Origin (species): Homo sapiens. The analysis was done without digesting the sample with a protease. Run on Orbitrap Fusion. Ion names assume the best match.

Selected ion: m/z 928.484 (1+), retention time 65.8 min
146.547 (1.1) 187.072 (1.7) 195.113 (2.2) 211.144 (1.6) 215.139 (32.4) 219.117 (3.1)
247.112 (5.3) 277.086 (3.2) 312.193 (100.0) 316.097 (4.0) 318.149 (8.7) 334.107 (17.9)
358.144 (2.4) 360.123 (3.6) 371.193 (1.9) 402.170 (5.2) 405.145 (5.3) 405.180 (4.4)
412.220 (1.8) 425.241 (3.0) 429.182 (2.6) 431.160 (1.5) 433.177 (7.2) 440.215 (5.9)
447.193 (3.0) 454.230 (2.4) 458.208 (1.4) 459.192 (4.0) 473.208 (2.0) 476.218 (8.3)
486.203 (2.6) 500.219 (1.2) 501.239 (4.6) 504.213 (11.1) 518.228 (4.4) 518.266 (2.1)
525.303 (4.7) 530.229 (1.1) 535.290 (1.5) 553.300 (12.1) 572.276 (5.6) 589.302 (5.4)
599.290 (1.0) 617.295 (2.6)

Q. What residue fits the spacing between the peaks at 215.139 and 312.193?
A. A difference of 97.054 is observed; it matches proline (P), residue mass 97.053.

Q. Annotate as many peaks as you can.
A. {"187.072": "b2", "195.113": "int PP", "211.144": "int LP", "215.139": "y2", "219.117": "int M(+15.99)V-CO", "247.112": "int M(+15.99)V", "277.086": "int EM(+15.99)", "312.193": "y3", "318.149": "int M(+15.99)VA", "334.107": "b3", "405.180": "a4", "433.177": "b4", "440.215": "b5-CH4SO", "447.193": "int EM(+15.99)VA", "476.218": "a5", "486.203": "b5-H2O", "504.213": "b5", "553.300": "b6-CH4SO", "589.302": "a6", "599.290": "b6-H2O", "617.295": "b6"}

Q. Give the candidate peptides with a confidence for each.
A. {"GEM(+15.99)VALPPV": "near certain"}

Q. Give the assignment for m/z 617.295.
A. What appears at m/z 617.295 is b6, namely the first 6 residues (GEMVAL), charge 1+.

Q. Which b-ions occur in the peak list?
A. b2, b3, b4, b5 and b6.

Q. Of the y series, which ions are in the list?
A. y2 and y3.